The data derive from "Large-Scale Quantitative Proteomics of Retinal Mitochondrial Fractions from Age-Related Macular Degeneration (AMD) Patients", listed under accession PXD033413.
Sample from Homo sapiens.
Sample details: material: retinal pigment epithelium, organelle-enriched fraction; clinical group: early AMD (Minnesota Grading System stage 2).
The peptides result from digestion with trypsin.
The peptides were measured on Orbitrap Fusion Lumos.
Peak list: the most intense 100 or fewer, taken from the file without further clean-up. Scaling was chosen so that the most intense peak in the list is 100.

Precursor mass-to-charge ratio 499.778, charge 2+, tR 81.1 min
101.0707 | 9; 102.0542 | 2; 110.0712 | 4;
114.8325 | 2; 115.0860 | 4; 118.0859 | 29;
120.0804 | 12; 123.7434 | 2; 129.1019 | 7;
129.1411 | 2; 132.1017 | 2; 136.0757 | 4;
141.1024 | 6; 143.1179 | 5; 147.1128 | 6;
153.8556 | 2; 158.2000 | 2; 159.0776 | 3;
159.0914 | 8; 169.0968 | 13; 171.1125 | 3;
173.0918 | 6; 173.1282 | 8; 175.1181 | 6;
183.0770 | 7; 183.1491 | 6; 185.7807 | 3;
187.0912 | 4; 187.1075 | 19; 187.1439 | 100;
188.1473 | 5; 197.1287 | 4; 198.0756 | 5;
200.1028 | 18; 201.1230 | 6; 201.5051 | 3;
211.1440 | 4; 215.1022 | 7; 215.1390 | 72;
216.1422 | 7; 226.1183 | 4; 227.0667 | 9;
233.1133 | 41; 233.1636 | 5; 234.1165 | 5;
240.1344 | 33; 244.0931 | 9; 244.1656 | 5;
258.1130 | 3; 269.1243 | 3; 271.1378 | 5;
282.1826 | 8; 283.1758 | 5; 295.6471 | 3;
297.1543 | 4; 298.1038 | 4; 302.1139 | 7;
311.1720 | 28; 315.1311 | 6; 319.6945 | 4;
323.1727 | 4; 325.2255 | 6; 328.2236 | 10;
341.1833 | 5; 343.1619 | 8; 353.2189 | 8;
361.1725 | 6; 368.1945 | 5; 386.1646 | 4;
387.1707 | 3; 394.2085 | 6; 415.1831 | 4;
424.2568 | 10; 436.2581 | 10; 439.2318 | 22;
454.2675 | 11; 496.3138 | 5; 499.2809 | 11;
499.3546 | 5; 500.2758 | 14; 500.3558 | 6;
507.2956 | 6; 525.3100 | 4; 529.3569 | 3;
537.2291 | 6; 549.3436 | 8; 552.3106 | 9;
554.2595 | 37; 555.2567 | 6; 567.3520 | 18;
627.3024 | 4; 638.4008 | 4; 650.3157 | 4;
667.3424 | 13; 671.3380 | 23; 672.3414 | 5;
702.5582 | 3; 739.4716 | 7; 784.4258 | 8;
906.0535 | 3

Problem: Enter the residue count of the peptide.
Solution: It contains 10 residues.

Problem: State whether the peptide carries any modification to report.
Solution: No.

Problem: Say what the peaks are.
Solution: [(101.0707, "imm. Q"), (118.0859, "y1"), (187.1439, "a2"), (188.1473, "a2 13C"), (197.1287, "b2-H2O"), (215.1022, "y2-H2O"), (215.1390, "b2"), (216.1422, "b2 13C"), (233.1133, "y2"), (234.1165, "y2 13C"), (240.1344, "PAA internal"), (282.1826, "LPA internal"), (311.1720, "PAAA internal"), (315.1311, "AQD internal"), (328.2236, "b3"), (343.1619, "y3-H2O"), (353.2189, "LPAA internal"), (361.1725, "y3"), (386.1646, "AAQD internal"), (415.1831, "y4-NH3"), (439.2318, "PAAAQ internal"), (496.3138, "b5"), (549.3436, "b6-H2O"), (554.2595, "PAAAQD internal"), (567.3520, "b6"), (671.3380, "y7"), (672.3414, "y7 13C"), (784.4258, "y8")]

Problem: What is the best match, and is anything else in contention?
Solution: TILPAAAQDV
Estimated probability: 0.99

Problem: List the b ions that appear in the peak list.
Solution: b2, b3, b5 and b6.

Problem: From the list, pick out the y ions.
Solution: y1, y2, y3, y7 and y8.